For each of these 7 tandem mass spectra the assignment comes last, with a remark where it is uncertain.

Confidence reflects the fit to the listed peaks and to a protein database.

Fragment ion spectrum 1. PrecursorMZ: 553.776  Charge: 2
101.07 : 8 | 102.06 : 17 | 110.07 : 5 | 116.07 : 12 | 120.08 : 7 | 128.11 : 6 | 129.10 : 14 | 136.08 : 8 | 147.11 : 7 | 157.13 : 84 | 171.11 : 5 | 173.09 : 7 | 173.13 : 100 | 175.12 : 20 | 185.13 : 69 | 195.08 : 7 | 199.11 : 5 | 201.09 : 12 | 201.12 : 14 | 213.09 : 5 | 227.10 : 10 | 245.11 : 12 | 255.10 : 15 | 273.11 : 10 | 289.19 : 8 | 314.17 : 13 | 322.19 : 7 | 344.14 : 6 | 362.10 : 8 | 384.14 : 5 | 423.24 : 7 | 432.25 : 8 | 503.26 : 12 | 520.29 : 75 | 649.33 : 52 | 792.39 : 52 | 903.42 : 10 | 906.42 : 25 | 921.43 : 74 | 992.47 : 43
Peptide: TVDDMIE(me)AAK (confidence 35%); alternatively anything else (confidence 65%)
Annotation: 129.10 -> y_1-H2O; 147.11 -> y_1; 173.13 -> a_2; 201.12 -> b_2; 289.19 -> y_3; 432.25 -> y_4; 906.42 -> y_8

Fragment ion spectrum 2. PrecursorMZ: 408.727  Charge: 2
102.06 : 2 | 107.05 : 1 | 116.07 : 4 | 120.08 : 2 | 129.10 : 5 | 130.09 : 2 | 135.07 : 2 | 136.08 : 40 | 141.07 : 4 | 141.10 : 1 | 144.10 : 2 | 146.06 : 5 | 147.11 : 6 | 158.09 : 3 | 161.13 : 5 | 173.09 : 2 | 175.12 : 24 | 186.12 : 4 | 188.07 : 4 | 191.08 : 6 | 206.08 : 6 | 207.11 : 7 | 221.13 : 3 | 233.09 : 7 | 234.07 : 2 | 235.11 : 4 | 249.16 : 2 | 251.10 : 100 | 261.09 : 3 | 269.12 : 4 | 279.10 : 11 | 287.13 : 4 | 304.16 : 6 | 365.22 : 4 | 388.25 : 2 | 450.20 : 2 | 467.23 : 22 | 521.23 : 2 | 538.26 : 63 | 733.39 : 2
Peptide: not identified

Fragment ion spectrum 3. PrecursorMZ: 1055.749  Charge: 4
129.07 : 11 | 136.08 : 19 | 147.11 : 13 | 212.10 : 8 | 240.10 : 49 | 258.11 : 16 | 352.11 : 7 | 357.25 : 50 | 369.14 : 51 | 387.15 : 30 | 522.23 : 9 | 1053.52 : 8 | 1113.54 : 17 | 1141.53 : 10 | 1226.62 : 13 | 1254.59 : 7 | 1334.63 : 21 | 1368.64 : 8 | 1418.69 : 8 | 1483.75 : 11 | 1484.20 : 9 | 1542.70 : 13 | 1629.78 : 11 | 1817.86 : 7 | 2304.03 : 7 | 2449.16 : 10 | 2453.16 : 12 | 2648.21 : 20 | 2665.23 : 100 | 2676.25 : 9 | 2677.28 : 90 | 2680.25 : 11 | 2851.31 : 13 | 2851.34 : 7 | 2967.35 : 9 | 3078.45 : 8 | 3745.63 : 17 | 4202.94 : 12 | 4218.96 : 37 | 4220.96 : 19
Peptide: QMMGSALENVQQLN(deam)EIINTSIGEKENSADYFSEWLTK as its M+1 isotope (confidence 10%); alternatively QMMGSALEN(deam)VQQLNEIINTSIGEKENSADYFSEWLTK as its M+1 isotope (confidence 5%); alternatively QMMGSALENVQQLNEIIN(deam)TSIGEKENSADYFSEWLTK as its M+1 isotope (confidence 5%); alternatively QMMGSALENVQQLNEIINTSIGEKEN(deam)SADYFSEWLTK as its M+1 isotope (confidence 5%); alternatively anything else (confidence 75%)
Annotation, taking the likeliest candidate: 136.08 -> imm Y; 147.11 -> y_1; 1053.52 -> y_27^3+; 4218.96 -> precursor

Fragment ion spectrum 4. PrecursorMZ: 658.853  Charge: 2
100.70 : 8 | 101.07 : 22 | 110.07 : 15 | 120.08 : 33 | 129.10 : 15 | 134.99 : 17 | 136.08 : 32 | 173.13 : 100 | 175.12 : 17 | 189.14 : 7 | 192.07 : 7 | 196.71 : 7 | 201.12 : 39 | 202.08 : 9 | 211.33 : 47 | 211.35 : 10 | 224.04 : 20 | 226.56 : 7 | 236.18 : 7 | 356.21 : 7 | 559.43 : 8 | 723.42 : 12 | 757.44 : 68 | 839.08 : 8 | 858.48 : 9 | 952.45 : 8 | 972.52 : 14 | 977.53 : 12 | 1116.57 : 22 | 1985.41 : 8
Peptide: SLGSNTPINMIR(me) (confidence 30%); alternatively anything else (confidence 70%)
Annotation: 173.13 -> a_2; 189.14 -> y_1; 201.12 -> b_2; 757.44 -> y_6; 858.48 -> y_7; 972.52 -> y_8; 1116.57 -> y_10

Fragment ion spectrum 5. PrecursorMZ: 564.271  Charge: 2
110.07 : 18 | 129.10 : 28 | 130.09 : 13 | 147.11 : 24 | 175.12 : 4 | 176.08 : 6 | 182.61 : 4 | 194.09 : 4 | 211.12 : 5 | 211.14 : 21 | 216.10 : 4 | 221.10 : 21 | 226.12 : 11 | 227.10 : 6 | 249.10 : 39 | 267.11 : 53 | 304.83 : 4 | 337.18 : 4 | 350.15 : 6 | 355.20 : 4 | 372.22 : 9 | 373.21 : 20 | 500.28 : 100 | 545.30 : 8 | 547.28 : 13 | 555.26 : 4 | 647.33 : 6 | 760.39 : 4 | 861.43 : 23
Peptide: EHTNVSSPQ(deam)K (confidence 95%)
Explained intensity: 56% | Protein's organism: Bacillus subtilis
Annotation: 110.07 -> imm H; 129.10 -> y_1-H2O; 130.09 -> y_1-NH3; 147.11 -> y_1; 216.10 -> TN internal; 227.10 -> PQ(deam) internal; 249.10 -> b_2-H2O; 267.11 -> b_2; 350.15 -> b_3-H2O; 355.20 -> y_3-H2O; 373.21 -> y_3; 547.28 -> y_5; 555.26 -> precursor-H2O^2+; 760.39 -> y_7; 861.43 -> y_8

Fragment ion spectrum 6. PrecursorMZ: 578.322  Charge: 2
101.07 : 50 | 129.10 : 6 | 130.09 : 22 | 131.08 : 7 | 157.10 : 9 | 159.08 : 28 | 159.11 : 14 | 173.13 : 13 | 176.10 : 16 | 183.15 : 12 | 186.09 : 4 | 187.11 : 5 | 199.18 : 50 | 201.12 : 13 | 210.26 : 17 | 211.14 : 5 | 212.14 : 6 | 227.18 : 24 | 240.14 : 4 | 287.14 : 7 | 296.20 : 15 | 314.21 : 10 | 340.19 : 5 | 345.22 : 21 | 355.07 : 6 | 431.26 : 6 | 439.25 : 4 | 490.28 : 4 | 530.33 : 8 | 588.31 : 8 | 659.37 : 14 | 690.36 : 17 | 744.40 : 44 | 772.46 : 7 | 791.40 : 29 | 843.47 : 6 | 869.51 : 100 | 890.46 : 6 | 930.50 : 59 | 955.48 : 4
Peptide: TGQPLEVIE(me)R (confidence 80%); alternatively TGQPLEVIER(me) (confidence 5%)
The peaks do not settle the modification site.
Protein's organism: Bacillus subtilis
Annotation, taking the likeliest candidate: 101.07 -> imm Q; 131.08 -> a_2; 159.08 -> b_2; 287.14 -> b_3; 340.19 -> PLE internal; 431.26 -> y_3; 439.25 -> PLEV internal; 490.28 -> y_8-H2O^2+; 530.33 -> y_4; 659.37 -> y_5; 772.46 -> y_6; 869.51 -> y_7

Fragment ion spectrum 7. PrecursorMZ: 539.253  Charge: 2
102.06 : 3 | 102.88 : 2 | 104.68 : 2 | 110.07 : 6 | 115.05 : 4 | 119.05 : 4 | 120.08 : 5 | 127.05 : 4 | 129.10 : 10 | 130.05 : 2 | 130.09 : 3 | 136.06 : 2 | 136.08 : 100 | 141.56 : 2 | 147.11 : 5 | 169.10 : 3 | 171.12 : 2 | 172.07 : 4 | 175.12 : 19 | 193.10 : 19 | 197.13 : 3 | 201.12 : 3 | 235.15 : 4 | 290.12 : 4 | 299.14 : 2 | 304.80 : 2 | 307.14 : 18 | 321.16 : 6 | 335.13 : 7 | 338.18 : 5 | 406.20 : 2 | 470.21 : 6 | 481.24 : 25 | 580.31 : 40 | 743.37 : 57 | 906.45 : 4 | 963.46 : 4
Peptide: GGGYYVE(me)YR (confidence 90%)
Explained intensity: 75% | Protein's organism: Bacillus subtilis
Annotation: 115.05 -> b_2; 136.08 -> imm Y; 172.07 -> b_3; 175.12 -> y_1; 307.14 -> a_4; 321.16 -> y_2-NH3; 335.13 -> b_4; 338.18 -> y_2; 406.20 -> YVE(me) internal; 481.24 -> y_3; 580.31 -> y_4; 743.37 -> y_5; 906.45 -> y_6; 963.46 -> y_7

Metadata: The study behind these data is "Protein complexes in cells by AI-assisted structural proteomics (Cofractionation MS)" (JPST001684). Sample source (organism): Bacillus subtilis subsp. subtilis str. 168. Cleavage enzyme: trypsin. Recorded on Q Exactive.